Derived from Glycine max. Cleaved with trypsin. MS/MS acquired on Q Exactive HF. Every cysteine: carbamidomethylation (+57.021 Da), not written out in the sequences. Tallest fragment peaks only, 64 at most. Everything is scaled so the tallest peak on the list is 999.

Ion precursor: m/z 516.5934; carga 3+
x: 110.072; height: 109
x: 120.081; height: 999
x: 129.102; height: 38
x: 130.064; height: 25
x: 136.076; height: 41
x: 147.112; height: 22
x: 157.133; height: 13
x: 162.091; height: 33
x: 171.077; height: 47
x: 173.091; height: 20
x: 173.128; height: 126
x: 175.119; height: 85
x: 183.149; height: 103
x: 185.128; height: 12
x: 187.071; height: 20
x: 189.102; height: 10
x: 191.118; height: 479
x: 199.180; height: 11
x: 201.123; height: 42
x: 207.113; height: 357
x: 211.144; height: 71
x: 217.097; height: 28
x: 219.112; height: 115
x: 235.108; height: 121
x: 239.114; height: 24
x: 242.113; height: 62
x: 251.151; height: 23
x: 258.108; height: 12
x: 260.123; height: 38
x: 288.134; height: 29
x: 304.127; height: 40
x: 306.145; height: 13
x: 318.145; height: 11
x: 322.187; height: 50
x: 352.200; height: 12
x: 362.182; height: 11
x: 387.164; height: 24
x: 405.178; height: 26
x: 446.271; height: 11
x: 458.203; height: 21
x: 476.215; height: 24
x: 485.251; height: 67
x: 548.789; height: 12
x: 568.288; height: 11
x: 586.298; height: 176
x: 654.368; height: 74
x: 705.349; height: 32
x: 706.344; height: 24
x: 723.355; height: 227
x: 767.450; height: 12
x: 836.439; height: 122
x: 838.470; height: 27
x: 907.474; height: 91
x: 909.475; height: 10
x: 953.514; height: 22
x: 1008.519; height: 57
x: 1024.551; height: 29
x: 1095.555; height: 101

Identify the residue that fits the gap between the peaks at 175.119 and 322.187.
That is a gap of 147.068, so it matches phenylalanine (F) (residue mass 147.068).

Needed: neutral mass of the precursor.
The neutral mass is 1546.758 Da, from (m/z − 1.00728) × 3.

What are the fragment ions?
y_1 +R	175.119
y_2 +F	322.187
y_3 +Y	485.251
y_4 +T	586.298
y_5 +H	723.355
y_5^2+	362.182
y_6 +L	836.439
y_7 +A	907.474
y_8 +T	1008.519
y_9 +S	1095.555
b_2 +AF	219.112
b_3 +S	306.145
y_4-18	568.288
y_5-18	705.349
b_3-18	288.134
a_2	191.118
int(AL-28)	157.133
int(TA)	173.091
int(AL)	185.128
int(FS-28)	207.113
int(FS-18)	217.097
int(FS)	235.108
int(HT)	239.114
int(STA-18)	242.113
int(LH)	251.151
int(STA)	260.123
int(LHT)	352.200
H immonium	110.072
F immonium	120.081
Y immonium	136.076

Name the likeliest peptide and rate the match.
AFSFSTALHTYFR, almost certain

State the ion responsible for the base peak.
m/z 120.081 is due to F immonium, that is, the immonium ion of phenylalanine.

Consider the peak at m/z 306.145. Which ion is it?
The annotation at m/z 306.145 is b_3, which stands for the first 3 residues (AFS), charge 1+.

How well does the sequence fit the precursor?
We calculate m/z 516.5929, so the error is +1.0 ppm.

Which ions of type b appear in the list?
b2 and b3.